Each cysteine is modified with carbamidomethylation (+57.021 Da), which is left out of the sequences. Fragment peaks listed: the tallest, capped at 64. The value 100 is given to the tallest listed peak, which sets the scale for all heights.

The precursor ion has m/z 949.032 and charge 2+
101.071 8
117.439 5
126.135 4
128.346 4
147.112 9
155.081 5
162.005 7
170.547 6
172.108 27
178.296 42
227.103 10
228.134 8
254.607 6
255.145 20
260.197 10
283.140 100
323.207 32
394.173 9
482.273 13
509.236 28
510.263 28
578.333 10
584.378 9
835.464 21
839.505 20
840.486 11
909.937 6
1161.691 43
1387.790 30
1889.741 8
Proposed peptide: AGVPGQPEPPKPSAPVQLK
Est. probability: 90%
Mods: none; Calculated monoisotopic mass: 1896.0469 Da; Bond coverage: 7 of 18; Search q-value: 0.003; Protein: Galectin (lgals3.L, Q7ZSY1); Location: 108-126; Measured neutral mass: 1896.049 Da
Peak identities:
101.071: a2
147.112: y1
228.134: b3
260.197: y2
283.140: internal PGQ
323.207: internal PPK
482.273: a6
509.236: internal PGQPE
510.263: b6
584.378: y5
835.464: y16 2+
839.505: y8
1161.691: y11
1387.790: y13

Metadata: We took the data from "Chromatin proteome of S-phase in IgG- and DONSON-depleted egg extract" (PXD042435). The biological material was derived from Xenopus laevis. Sample conditions: material: egg extract replicating chromatin; fraction: band 10. Protease: trypsin. Instrument | Orbitrap Fusion Lumos.